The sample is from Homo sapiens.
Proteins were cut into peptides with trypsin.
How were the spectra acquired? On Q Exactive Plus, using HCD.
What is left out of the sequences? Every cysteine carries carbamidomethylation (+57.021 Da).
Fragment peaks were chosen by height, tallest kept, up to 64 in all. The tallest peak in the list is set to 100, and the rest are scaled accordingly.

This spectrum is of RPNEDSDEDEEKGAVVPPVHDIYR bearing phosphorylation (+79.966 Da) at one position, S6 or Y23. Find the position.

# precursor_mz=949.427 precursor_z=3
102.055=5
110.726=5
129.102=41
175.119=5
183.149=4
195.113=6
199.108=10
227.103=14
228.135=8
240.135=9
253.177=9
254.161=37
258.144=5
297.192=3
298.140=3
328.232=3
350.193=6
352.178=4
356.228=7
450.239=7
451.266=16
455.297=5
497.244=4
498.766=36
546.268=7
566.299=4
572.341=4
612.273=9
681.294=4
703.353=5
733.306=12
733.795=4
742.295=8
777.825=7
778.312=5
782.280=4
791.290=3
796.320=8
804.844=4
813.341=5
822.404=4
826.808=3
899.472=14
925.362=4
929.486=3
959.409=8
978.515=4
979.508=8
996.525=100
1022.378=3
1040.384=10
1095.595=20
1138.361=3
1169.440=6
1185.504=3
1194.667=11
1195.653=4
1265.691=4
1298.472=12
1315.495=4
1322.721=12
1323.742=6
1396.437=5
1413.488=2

For y8++ at 498.766, y8 at 996.525 and y9 at 1095.595, S6 gives a match and placement on Y23 gives none. So it is S6: RPNEDS(+79.97)DEDEEKGAVVPPVHDIYR.

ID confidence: very high, 99%
Peak labels: [(996.525, "y8"), (254.161, "b2"), (498.766, "y8++"), (1095.595, "y9"), (451.266, "y3"), (899.472, "y7"), (1322.721, "y12"), (1298.472, "b11-H3PO4"), (1194.667, "y10"), (1040.384, "b9-H3PO4"), (612.273, "b5"), (240.135, "int EK-H2O"), (742.295, "b13-H3PO4++"), (979.508, "y8-NH3"), (796.320, "b7-H3PO4"), (228.135, "int GAV"), (356.228, "int KGAV"), (450.239, "y7++"), (777.825, "b14-H3PO4++"), (546.268, "int PPVHD"), (1169.440, "b10-H3PO4"), (350.193, "b3-H2O"), (195.113, "int PP"), (175.119, "y1"), (1396.437, "b11"), (703.353, "y5"), (102.055, "imm E"), (258.144, "int EK"), (681.294, "b6-H3PO4"), (925.362, "b8-H3PO4"), (1265.691, "y11"), (497.244, "b4"), (978.515, "y8-H2O"), (352.178, "y5++"), (566.299, "y4"), (782.280, "b13-H2O++"), (826.808, "b14++"), (1138.361, "b9"), (791.290, "b13++")]